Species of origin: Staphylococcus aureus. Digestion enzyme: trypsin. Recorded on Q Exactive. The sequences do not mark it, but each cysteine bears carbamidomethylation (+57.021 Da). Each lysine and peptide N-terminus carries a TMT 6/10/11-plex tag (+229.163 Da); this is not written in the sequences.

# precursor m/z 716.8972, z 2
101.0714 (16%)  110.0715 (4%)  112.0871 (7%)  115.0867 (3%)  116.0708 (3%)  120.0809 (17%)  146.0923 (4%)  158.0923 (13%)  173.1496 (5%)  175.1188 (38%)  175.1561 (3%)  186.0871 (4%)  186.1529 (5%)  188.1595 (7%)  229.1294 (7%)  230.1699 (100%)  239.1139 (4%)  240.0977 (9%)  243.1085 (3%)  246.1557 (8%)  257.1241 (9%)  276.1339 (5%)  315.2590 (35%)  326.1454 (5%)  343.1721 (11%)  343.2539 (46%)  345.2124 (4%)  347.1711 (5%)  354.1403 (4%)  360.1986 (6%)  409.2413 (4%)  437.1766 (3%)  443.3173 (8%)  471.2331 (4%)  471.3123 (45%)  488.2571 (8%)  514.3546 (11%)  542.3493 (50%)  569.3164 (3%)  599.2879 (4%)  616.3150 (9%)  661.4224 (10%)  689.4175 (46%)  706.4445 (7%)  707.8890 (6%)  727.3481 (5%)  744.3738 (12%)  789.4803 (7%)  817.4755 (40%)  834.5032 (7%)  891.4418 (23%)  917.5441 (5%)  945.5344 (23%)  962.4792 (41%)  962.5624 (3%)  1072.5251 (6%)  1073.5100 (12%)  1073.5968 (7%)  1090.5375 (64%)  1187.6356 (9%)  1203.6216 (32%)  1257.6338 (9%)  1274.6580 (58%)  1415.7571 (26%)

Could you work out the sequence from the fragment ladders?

A precursor at m/z 716.8972 with charge 2+ means a neutral mass of 1431.780 Da.

y ladder as read from the C-terminus, with water plus a proton (19.018) as the base:
y1 175.1188: +156.1010 = R
y2 246.1557: +71.0369 = A
y3 360.1986: +114.0429 = N
y4 488.2571: +128.0585 = Q
y5 616.3150: +128.0579 = Q
y6 744.3738: +128.0588 = Q
y7 891.4418: +147.0680 = F
y8 962.4792: +71.0374 = A
y9 1090.5375: +128.0583 = Q
Interval from the last y ion to the full peptide (MH+): 342.25 = L/I with the terminal +229.16

Start at 1.007 (a proton) and follow the b series from the N-terminus:
b1 343.2539: +342.2466 = L/I with the terminal +229.16
b2 471.3123: +128.0584 = Q
b3 542.3493: +71.0370 = A
b4 689.4175: +147.0682 = F
b5 817.4755: +128.0580 = Q
b6 945.5344: +128.0589 = Q
b7 1073.5968: +128.0624 = Q
b8 1187.6356: +114.0388 = N
Mass difference, last b ion to MH+ minus H2O: 227.14 = a gap that may be A + R, or L/I + N, or Q + V (this step gives no order)

The peptide that matches is LQAFQQQNAR, with a calculated mass of 1431.779 Da. The mass differences alone cannot distinguish L from I.

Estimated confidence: 0.99
Peaks accounted for:
101.0714: imm. Q
112.0871: imm. R-NH3
120.0809: imm. F
158.0923: y1-NH3
175.1188: y1
186.0871: int(NA)
229.1294: y2-NH3
230.1699: intact tag
243.1085: int(QN)
246.1557: y2
257.1241: int(QQ)
276.1339: int(FQ)
315.2590: a1
343.1721: y3-NH3
343.2539: b1
347.1711: int(QAF)
360.1986: y3
443.3173: a2
471.2331: y4-NH3
471.3123: b2
488.2571: y4
514.3546: a3
542.3493: b3
599.2879: y5-NH3
616.3150: y5
661.4224: a4
689.4175: b4
707.8890: p-H2O^2
727.3481: y6-NH3
744.3738: y6
789.4803: a5
817.4755: b5
891.4418: y7
917.5441: a6
945.5344: b6
962.4792: y8
1073.5100: y9-NH3
1073.5968: b7
1090.5375: y9
1187.6356: b8